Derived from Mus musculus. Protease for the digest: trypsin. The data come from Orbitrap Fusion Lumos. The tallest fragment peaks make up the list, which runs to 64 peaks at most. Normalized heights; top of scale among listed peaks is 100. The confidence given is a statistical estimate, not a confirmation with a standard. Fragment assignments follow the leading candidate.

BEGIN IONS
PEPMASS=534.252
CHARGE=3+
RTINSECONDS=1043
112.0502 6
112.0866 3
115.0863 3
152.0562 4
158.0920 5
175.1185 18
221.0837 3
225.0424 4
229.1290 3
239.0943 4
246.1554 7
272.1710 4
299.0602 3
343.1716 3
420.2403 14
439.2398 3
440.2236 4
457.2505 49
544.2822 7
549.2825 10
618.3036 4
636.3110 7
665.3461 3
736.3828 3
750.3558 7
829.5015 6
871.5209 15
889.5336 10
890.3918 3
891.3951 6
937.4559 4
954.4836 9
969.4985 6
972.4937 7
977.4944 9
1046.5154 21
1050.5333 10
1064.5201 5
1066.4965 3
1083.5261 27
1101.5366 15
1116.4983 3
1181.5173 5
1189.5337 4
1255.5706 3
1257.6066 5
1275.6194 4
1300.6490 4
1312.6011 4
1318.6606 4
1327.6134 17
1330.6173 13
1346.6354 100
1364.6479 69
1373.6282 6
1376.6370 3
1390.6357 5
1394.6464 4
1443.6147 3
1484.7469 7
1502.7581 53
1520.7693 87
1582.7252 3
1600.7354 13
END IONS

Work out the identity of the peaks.
y1 +R (175.1185); y2 +A (246.1554); y4 +PN (457.2505); y4²⁺ (229.1290); b1 +[TMTpro]-D (420.2403); b2 +E (549.2825); b3 +S (636.3110); b4 +N (750.3558); b6 +AR (977.4944); y1-NH3 (158.0920); y3-NH3 (343.1716); y4-H2O (439.2398); y4-NH3 (440.2236); y9-H3PO4 (954.4836); y10-H3PO4 (1083.5261); b3-H2O (618.3036); b7-H3PO4 (1046.5154); b9-H3PO4 (1257.6066); precursor (1600.7354); Imm-R-NH3 (112.0866)

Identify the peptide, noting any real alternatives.
[TMTpro]-DESNARS[Phospho]PNAR (high)